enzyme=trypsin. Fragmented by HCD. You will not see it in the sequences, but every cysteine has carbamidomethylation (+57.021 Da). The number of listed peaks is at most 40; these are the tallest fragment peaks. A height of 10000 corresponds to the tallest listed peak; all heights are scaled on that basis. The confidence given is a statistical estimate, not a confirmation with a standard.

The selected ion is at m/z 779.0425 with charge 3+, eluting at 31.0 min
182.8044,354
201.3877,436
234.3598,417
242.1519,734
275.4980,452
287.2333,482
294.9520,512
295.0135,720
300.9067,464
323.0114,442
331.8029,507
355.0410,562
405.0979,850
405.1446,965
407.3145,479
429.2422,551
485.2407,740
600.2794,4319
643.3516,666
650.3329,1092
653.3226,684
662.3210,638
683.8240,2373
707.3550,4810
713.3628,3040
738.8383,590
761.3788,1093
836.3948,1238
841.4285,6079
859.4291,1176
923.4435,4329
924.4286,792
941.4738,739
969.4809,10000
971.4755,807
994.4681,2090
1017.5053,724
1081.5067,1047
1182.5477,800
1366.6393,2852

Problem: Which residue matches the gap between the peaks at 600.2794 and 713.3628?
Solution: The residue mass of leucine or isoleucine (L/I) is 113.0841, which matches the gap of 113.0834.

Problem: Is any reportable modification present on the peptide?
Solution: Yes. On the peptide: oxidation on M20.

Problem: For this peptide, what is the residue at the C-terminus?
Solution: R, arginine.

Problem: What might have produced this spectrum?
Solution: REEGQLQQPSTSASEGGGLM(ox)TR
Certainty: 99%

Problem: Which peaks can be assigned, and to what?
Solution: internal QL at 242.15; b8++ at 485.24; b5 at 600.28; y6 at 650.33; b12-H2O++ at 662.32; y14++ at 683.82; y7 at 707.36; b6 at 713.36; y15-H2O++ at 738.84; y8 at 836.39; b7 at 841.43; y17-H2O++ at 859.43; y9 at 923.44; b8 at 969.48; y10 at 994.47; y11-CH4SO at 1017.51; y11 at 1081.51; y12 at 1182.55; y14 at 1366.64

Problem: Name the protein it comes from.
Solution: Probable E3 ubiquitin-protein ligase HERC1 (HERC1, Q15751), residues 1467 to 1488.

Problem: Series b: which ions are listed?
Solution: b5, b6, b7 and b8.

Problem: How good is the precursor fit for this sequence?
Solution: The mass error is +8.0 ppm, as the calculated m/z is 779.0363.

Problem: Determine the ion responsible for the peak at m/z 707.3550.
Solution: Ion: y7. m/z: 707.3550. Corresponds to the last 7 residues (GGGLMTR), charge 1+.